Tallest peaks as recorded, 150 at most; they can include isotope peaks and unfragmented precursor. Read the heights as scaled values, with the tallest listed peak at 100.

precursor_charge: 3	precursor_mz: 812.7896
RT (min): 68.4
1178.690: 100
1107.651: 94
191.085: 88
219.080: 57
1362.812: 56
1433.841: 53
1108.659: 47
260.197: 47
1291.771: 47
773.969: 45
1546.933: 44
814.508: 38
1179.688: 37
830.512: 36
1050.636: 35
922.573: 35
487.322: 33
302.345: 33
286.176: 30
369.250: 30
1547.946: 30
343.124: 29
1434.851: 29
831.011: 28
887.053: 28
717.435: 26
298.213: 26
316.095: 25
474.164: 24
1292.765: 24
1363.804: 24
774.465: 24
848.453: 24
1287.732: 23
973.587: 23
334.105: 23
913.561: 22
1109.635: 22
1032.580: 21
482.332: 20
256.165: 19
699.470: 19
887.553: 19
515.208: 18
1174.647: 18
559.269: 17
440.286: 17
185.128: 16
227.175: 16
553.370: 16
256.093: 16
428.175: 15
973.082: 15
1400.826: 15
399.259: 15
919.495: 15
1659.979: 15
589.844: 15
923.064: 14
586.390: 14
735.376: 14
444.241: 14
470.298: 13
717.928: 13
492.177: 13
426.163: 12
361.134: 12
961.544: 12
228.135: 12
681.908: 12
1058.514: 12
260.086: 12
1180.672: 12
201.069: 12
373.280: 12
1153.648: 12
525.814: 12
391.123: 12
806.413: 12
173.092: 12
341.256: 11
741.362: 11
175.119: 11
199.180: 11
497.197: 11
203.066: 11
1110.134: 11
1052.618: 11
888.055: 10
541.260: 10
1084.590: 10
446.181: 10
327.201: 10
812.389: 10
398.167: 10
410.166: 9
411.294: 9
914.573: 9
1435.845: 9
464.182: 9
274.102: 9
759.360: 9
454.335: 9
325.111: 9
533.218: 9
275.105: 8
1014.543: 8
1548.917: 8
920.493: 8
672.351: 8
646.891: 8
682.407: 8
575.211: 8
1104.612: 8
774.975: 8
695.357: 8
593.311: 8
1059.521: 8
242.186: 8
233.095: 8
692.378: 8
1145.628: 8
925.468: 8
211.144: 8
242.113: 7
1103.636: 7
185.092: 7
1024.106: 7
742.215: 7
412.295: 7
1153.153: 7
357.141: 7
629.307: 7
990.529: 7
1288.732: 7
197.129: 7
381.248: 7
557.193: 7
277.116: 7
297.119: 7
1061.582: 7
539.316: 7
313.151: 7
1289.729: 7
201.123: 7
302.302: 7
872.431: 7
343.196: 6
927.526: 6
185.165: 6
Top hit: MSDGTTALILAAIAGHVDIVNILK
Match probability: 99%
Could also be: none close
Error: +0.5 ppm | Backbone bonds with an ion: 23 of 23 | Protein's organism: Giardia duodenalis | Measured neutral mass: 2435.347 Da
Matched peaks:
260.197,y2
373.280,y3
487.322,y4
586.390,y5
699.470,y6
814.508,y7
913.561,y8
1050.636,y9
525.814,y9++
1107.651,y10
1178.690,y11
589.844,y11++
1291.771,y12
1362.812,y13
681.908,y13++
1433.841,y14
717.435,y14++
1546.933,y15
773.969,y15++
830.512,y16++
887.053,y17++
922.573,y18++
973.082,y19++
1109.635,y22++
1153.153,y23++
219.080,b2
334.105,b3
391.123,b4
492.177,b5
1145.628,b23++
242.186,y2-H2O
470.298,y4-NH3
201.069,b2-H2O
316.095,b3-H2O
474.164,b5-H2O
575.211,b6-H2O
872.431,b9-H2O
191.085,a2
464.182,a5
173.092,internal-TA
185.128,internal-AL
199.180,internal-LI-CO
203.066,internal-SD
227.175,internal-LI
228.135,internal-NI
256.093,internal-DGT-H2O
256.165,internal-LAA
260.086,internal-SDG
274.102,internal-DGT
286.176,internal-TAL
298.213,internal-ALI
327.201,internal-IVN
361.134,internal-SDGT
369.250,internal-ILAA
399.259,internal-TALI
411.294,internal-ALIL
440.286,internal-IVNI
682.407,y13++ 13C
774.465,y15++ 13C
831.011,y16++ 13C
887.553,y17++ 13C
888.055,y17++ 13C2
973.587,y19++ 13C
1108.659,y10 13C
1110.134,y22++ 13C
1153.648,y23++ 13C
1179.688,y11 13C
1292.765,y12 13C
1363.804,y13 13C
1434.851,y14 13C
1435.845,y14 13C2
1547.946,y15 13C

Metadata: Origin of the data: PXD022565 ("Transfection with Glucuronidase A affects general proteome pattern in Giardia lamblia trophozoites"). The analysed material came from Giardia duodenalis assemblage B. Recorded for this sample: strain: WBC6; material: trophozoites; genotype: wild type (untransfected); medium: modified TYI-S-33. Digestion protease: trypsin. The measurements used Q Exactive HF as the mass spectrometer and HCD for fragmentation.